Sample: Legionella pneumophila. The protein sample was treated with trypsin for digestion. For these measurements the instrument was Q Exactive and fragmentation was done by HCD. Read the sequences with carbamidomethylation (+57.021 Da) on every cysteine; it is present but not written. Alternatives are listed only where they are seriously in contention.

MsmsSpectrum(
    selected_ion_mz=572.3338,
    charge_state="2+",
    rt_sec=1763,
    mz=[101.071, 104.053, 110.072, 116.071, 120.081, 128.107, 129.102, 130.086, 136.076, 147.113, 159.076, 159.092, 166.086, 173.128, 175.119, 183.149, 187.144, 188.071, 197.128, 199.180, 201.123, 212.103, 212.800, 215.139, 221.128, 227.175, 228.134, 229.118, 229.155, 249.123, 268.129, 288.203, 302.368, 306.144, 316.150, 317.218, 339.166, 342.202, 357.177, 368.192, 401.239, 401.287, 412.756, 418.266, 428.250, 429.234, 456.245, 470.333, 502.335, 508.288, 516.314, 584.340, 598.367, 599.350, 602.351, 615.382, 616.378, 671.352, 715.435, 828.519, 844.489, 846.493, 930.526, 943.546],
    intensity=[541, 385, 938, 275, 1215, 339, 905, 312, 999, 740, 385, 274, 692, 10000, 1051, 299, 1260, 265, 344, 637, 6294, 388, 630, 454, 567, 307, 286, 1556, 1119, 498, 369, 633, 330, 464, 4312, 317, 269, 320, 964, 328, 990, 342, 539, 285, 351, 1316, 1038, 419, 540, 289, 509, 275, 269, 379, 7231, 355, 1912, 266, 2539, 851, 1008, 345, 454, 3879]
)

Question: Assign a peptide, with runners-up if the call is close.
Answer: SIDIIPSTAVK 0.99

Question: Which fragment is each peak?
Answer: 129.102 y1-H2O+, 130.086 y1-NH3+, 147.113 y1+, 173.128 a2+, 199.180 II-CO internal, 201.123 b2+, 227.175 II internal, 229.118 ID internal, 229.155 y2-NH3+, 316.150 b3+, 317.218 y3+, 342.202 IDI internal, 357.177 PSTA internal, 401.239 y4-NH3+, 418.266 y4+, 429.234 b4+, 456.245 PSTAV internal, 584.340 y6-H2O+, 602.351 y6+, 715.435 y7+, 828.519 y8+, 943.546 y9+

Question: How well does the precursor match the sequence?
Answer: The calculated value is m/z 572.3346, and the resulting error is -1.4 ppm.

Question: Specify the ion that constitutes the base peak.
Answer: The signal at m/z 173.128 corresponds to a2+, namely the first 2 residues (SI), charge 1+, minus CO.

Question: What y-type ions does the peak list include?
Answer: y1, y3, y4, y6, y7, y8 and y9.

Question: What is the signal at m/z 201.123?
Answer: It is b2+ at m/z 201.123: the first 2 residues (SI), charge 1+.